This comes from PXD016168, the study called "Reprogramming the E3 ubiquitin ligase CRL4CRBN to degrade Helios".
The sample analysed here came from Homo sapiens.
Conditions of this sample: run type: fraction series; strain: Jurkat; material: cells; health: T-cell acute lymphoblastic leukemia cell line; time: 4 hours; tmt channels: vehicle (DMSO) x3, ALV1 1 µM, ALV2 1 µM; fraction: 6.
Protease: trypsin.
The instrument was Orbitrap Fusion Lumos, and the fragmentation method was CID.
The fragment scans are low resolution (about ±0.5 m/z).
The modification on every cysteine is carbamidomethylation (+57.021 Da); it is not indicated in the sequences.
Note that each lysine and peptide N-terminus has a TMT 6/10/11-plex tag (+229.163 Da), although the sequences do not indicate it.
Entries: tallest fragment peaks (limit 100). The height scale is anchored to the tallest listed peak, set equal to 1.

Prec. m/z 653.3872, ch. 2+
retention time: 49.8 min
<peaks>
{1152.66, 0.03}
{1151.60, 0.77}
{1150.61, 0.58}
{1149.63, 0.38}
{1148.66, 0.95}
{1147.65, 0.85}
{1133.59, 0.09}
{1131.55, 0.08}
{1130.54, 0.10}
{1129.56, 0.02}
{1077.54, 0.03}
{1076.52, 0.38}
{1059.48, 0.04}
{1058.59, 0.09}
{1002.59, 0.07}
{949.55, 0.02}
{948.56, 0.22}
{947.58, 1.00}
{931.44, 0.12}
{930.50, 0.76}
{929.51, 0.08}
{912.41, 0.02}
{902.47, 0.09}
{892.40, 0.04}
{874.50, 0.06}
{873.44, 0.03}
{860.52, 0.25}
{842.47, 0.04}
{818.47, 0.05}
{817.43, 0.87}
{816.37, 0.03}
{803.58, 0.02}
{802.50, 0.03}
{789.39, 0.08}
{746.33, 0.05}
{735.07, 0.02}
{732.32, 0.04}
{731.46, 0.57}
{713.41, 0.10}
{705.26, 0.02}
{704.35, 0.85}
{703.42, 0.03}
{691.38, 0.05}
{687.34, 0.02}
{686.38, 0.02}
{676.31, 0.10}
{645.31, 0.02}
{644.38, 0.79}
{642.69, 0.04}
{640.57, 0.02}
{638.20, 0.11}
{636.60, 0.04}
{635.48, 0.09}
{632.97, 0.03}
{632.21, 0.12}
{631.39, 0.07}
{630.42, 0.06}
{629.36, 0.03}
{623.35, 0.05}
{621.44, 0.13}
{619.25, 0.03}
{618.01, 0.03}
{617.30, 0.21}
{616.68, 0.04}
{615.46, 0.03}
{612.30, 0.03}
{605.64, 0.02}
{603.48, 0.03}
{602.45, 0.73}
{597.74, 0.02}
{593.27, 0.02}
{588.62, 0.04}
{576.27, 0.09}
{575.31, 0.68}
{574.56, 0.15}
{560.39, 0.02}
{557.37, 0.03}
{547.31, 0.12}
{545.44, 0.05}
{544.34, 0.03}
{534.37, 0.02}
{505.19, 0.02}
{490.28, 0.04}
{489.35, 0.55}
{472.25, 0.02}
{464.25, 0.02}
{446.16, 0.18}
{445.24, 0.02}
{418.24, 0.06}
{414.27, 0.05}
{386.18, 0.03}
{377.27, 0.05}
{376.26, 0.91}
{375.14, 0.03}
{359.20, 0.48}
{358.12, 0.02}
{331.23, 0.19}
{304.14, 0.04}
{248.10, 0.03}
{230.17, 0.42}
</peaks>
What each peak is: a1 (331.23); b1 (359.20); y1 (376.26); y1 iso1 (377.27); a2 (418.24); b2 (446.16); y2 (489.35); y2 iso1 (490.28); a3 (547.31); b3-H2O (557.37); b3 (575.31); b3 iso1 (576.27); y3 (602.45); y3 iso1 (603.48); precursor-H2O++ (644.38); a4 (676.31); b4-H2O (686.38); b4 (704.35); b4 iso1 (705.26); y4-H2O (713.41); y4 (731.46); y4 iso1 (732.32); a5 (789.39); b5 (817.43); b5 iso1 (818.47); y5-H2O (842.47); y5 (860.52); a6 (902.47); b6-H2O (912.41); y6-H2O (929.51); b6 (930.50); b6 iso1 (931.44); y6 (947.58); y6 iso1 (948.56)
Sequence: ESEELLK
Probability correct: 60%
Other possibilities: ESEEILK (40%)
These differ only by I and L, which have the same mass.
Precursor neutral mass: 1304.760 Da